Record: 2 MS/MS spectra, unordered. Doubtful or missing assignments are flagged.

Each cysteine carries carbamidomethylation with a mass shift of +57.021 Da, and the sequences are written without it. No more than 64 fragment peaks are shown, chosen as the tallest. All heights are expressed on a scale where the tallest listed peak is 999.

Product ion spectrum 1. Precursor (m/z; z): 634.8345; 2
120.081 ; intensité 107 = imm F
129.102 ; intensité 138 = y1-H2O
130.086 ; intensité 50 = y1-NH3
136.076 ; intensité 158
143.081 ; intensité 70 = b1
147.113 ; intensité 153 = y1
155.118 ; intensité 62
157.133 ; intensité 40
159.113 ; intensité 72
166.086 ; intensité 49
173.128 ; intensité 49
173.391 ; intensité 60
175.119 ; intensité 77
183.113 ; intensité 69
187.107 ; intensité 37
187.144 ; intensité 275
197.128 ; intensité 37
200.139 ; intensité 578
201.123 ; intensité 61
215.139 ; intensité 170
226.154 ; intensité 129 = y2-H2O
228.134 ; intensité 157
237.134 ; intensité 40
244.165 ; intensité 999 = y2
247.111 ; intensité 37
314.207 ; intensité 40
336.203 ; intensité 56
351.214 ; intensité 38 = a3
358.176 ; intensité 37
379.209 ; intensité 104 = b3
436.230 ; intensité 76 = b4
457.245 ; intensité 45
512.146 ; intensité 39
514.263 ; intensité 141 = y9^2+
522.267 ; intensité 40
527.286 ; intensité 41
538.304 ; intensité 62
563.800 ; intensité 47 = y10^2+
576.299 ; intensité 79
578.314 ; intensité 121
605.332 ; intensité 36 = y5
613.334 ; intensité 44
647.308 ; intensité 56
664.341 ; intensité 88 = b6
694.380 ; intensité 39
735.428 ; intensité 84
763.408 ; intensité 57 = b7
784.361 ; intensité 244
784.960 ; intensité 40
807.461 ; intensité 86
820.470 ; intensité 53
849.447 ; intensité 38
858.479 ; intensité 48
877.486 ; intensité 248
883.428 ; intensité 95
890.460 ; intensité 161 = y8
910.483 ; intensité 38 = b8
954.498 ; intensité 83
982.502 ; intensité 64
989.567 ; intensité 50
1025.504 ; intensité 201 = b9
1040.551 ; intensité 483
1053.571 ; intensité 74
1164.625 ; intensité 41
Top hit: [Carbamyl]-VVHGIDVFDPK, 0.80

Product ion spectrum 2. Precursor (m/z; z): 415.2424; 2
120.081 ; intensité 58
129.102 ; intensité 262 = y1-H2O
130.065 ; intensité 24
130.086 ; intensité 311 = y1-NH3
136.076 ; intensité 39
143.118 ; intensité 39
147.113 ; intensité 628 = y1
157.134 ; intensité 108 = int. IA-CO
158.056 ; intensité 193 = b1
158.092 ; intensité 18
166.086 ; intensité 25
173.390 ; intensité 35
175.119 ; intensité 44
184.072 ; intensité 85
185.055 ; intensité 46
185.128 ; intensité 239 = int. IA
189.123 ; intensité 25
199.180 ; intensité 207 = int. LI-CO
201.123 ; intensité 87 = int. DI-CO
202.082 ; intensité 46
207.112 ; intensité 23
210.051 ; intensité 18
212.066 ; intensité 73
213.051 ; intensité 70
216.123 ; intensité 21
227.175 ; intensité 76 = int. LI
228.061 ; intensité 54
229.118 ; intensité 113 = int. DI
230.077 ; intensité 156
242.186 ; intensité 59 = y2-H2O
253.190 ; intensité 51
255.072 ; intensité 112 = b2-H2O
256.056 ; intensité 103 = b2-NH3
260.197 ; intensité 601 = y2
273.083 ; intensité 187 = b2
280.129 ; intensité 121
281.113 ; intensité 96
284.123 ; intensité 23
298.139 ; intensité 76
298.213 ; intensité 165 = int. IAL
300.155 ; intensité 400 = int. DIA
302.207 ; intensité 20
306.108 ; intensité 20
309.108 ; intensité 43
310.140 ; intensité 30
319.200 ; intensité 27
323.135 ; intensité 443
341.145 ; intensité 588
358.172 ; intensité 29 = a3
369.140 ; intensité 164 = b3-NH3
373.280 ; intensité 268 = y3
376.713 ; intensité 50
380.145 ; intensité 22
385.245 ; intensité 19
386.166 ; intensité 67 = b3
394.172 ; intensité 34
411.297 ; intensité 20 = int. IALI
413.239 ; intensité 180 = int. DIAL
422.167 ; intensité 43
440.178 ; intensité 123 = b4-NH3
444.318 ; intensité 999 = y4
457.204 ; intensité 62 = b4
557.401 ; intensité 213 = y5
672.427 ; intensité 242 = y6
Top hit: [Carbamyl]-NDIALIK, 0.40; or [Carbamyl]-NDIALLK, 0.40

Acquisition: Label-free metaproteomics of stool microbes from healthy volunteers and ulcerative colitis patients, run in parallel with 16S rRNA sequencing, to find proteins differing between the groups. A subset of samples was also enriched with a biotinylated fluorophosphonate probe to profile active serine hydrolases. Recorded for this sample: organism: human gut microbiota; material: fecal microbes (stool). Enzyme: trypsin. Data were collected with HCD fragmentation on Orbitrap Fusion.